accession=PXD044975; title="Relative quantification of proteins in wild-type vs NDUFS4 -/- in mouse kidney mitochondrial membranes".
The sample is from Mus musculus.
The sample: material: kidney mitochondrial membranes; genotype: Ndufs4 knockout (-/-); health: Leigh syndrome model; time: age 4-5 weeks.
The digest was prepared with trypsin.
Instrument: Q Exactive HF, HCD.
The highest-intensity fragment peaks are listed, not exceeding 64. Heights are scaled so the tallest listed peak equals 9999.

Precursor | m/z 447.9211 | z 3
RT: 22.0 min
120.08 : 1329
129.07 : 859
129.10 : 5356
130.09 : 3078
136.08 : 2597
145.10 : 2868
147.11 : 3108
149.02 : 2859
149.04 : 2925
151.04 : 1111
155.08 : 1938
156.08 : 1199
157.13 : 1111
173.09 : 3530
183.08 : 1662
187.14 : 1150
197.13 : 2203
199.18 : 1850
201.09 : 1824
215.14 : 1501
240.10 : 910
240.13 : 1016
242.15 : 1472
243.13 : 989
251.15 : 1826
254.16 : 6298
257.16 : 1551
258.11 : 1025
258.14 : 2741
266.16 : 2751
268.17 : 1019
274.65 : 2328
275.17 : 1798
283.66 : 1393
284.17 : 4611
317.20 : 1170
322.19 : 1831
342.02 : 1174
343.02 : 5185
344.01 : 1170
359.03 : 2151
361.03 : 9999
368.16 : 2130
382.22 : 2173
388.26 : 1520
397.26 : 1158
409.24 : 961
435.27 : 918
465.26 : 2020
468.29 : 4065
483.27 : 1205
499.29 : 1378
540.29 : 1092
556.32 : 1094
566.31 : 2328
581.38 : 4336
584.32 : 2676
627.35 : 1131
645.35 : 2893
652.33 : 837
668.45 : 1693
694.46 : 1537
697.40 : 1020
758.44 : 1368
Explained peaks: 147.11 [y1 +K]; 275.17 [y2 +Q]; 388.26 [y3 +L]; 645.35 [y5 +EQ]; 758.44 [y6 +L]; 254.16 [b2 +RP]; 382.22 [b3 +Q]; 483.27 [b4 +T]; 584.32 [b5 +T]; 697.40 [b6 +L]; 129.10 [y1-H2O]; 130.09 [y1-NH3]; 257.16 [y2-H2O]; 258.14 [y2-NH3]; 499.29 [y4-NH3]; 627.35 [y5-H2O]; 465.26 [b4-H2O]; 566.31 [b5-H2O]; 283.66 [b5-H2O(2+)]; 556.32 [a5]
Best hit: RPQTTLEQLQK - very high
Modified residues: none; Calculated monoisotopic mass: 1340.7412 Da; Bond coverage: 8 of 10; Species: Mus musculus; Termini: one end was not made by the enzyme; Residues the ladder does not order: R1-P2, E7-Q8